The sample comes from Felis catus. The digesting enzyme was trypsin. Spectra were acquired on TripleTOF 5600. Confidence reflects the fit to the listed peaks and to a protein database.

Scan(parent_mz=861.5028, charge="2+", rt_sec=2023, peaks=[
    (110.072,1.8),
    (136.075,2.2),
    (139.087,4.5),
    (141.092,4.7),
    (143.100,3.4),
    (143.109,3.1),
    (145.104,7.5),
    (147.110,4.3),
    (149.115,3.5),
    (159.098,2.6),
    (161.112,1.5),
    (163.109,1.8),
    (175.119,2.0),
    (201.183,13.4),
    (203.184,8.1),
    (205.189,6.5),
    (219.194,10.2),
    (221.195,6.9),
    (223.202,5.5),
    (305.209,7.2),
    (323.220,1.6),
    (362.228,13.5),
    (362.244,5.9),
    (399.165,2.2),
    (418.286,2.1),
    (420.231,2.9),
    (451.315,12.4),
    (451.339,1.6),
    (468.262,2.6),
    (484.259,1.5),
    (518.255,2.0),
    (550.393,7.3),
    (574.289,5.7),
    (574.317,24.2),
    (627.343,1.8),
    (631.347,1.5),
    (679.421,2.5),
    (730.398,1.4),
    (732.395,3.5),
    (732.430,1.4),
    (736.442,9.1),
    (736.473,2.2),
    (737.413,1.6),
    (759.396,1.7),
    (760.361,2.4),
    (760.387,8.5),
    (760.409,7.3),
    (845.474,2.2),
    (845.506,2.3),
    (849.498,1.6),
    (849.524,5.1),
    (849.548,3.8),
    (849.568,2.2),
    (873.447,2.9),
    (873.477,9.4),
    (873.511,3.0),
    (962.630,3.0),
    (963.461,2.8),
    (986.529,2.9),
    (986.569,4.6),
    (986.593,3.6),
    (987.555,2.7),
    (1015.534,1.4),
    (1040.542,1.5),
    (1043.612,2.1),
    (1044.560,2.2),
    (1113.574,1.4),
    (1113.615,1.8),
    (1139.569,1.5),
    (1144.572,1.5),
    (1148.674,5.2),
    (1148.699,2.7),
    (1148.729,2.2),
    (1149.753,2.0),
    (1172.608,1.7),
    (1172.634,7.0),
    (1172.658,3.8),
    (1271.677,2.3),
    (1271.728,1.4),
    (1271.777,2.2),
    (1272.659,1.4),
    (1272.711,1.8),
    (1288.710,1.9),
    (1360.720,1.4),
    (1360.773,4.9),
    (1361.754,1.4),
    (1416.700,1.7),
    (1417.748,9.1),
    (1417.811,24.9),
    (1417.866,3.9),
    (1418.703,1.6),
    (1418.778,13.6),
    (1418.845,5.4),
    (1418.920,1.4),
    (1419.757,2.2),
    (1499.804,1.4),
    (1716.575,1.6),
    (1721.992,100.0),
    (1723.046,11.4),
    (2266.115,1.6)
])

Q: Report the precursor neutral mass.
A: Evaluating 2 × (m/z − 1.00728) gives 1720.991 Da.

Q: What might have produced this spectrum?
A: [iTRAQ8plex]-GPDWILGEVK[iTRAQ8plex]
Confidence: near certain

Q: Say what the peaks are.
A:
precursor: 1721.992
b3: 574.317
b1: 362.228
y1: 451.315
b5: 873.477
y4: 736.442
b4: 760.387
y2: 550.393
tag ion: 305.209
b8: 1172.634
y5: 849.524
y9: 1360.773
b6: 986.569
a4: 732.395
y6: 962.630
y7: 1148.699
y3: 679.421
b9: 1271.677
int PDW: 399.165
a5: 845.474

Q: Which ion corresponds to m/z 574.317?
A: The annotation at m/z 574.317 is b3, which stands for the first 3 residues (GPD), charge 1+.

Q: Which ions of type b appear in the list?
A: b1, b3, b4, b5, b6, b8 and b9.